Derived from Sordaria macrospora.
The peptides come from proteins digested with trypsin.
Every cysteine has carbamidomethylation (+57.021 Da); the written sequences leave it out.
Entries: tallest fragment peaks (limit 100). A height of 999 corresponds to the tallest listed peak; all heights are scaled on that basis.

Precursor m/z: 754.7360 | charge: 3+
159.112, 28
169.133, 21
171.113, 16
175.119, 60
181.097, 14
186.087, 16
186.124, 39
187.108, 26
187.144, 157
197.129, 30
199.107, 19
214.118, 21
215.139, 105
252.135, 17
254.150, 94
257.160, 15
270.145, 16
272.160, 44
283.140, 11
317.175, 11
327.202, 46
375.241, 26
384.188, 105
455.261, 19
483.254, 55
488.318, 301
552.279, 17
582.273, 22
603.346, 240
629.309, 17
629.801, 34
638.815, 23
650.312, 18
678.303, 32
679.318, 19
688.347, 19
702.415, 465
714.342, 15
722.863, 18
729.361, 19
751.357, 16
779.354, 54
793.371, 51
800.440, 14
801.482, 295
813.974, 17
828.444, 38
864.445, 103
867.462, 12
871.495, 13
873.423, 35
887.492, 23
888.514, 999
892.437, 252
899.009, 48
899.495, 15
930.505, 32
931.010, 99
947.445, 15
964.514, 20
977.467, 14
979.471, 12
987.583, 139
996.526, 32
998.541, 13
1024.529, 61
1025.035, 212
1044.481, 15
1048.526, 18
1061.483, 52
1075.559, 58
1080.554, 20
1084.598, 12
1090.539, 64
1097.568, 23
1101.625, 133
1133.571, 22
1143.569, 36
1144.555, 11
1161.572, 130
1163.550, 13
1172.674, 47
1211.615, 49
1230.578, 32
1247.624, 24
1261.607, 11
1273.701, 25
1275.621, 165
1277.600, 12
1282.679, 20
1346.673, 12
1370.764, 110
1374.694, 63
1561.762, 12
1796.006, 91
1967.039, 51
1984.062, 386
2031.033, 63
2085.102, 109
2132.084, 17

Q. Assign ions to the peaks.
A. y8 (888.514), y6 (702.415), y19-CH4SO (1984.062), y4 (488.318), y7 (801.482), b8 (892.437), y5 (603.346), b12 (1275.621), a2 (187.144), y9 (987.583), y10 (1101.625), b11 (1161.572), y13 (1370.764), y20-CH4SO (2085.102), internal PTAN (384.188), b2 (215.139), a8 (864.445), b3-H2O (254.150), y17-CH4SO (1796.006), b10 (1090.539), y19-NH3 (2031.033), b13 (1374.694), y19^2 (1024.529), y1 (175.119), internal PTANV (483.254), b7 (793.371), b12-CH4SO (1211.615), b3 (272.160), internal NV-CO (186.124), b8-CH4SO (828.444), b11-H2O (1143.569), b12-NH3^2 (629.801), y17^2 (930.505), b2-H2O (197.129), internal VS-CO (159.112), internal VS (187.108), y12 (1273.701), a12 (1247.624), internal NV (214.118), internal PT (199.107), b12-H2O^2 (629.309), y20-NH3 (2132.084), internal PTA-H2O (252.135), internal AN (186.087), internal PTA (270.145), internal PT-CO (171.113), y2-NH3 (257.160), internal PT-H2O (181.097), y8-NH3 (871.495), y10-NH3 (1084.598), b11-NH3 (1144.555)

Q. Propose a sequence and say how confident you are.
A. LTGMSM(ox)RVPTANVSVVDLTVR [95%]

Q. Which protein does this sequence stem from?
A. Glyceraldehyde-3-phosphate dehydrogenase (GPD, Q8WZN0), residues 227 to 247.

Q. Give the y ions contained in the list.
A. y1, y4, y5, y6, y7, y8, y9, y10, y12, y13, y17 and y19.

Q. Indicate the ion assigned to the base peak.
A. That peak, m/z 888.514, is y8: the last 8 residues (SVVDLTVR), charge 1+.

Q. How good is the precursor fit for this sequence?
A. Calculation gives m/z 754.7363, hence an error of -0.4 ppm.